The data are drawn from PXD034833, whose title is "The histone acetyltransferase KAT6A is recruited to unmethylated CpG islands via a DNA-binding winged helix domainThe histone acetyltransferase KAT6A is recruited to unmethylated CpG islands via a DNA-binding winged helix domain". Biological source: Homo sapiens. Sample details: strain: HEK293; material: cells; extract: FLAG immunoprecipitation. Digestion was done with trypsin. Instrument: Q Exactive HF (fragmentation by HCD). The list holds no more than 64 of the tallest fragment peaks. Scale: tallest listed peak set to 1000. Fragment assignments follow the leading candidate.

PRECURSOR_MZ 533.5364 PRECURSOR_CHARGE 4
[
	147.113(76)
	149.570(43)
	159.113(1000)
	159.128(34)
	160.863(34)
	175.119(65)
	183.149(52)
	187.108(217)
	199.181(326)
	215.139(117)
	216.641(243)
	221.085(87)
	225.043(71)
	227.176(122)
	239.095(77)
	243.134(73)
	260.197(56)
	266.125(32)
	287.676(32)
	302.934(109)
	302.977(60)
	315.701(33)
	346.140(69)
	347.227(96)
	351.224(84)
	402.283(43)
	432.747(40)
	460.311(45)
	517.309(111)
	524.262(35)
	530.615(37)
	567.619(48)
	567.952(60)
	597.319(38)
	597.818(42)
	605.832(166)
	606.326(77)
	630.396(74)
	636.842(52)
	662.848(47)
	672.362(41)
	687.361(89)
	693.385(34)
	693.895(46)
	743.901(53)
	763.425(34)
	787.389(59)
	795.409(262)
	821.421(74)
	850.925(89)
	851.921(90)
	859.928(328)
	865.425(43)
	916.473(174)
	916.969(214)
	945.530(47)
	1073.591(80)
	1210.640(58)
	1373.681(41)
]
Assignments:
147.113  y1 +K
260.197  y2 +I
347.227  y3 +S
460.311  y4 +I
945.530  y8
1073.591  y9 +Q
1210.640  y10 +H
605.832  y10 2+
687.361  y11 2+ +Y
743.901  y12 2+ +L
795.409  y13 2+ +C
530.615  y13 3+
859.928  y14 2+ +E
916.473  y15 2+ +L
187.108  b2 +SV
597.319  y10-NH3 2+
850.925  y14-H2O 2+
159.113  a2
199.181  int IL-CO
215.139  int LE-CO
227.176  int IL
243.134  int LE
266.125  int HQ
346.140  int LEC
597.818  y10-NH3 2+ isotope
916.969  y15 2+ isotope
Best hit: SVILECLYHQNDKQISIK [0.99]
Modifications: none; Mass error: +1.0 ppm; Share of listed intensity explained: 65%; Cleavages seen: 13 of 17; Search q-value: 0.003; From protein: Histone acetyltransferase KAT6A (KAT6A, Q92794); Organism: Homo sapiens; Observed mass: 2130.116 Da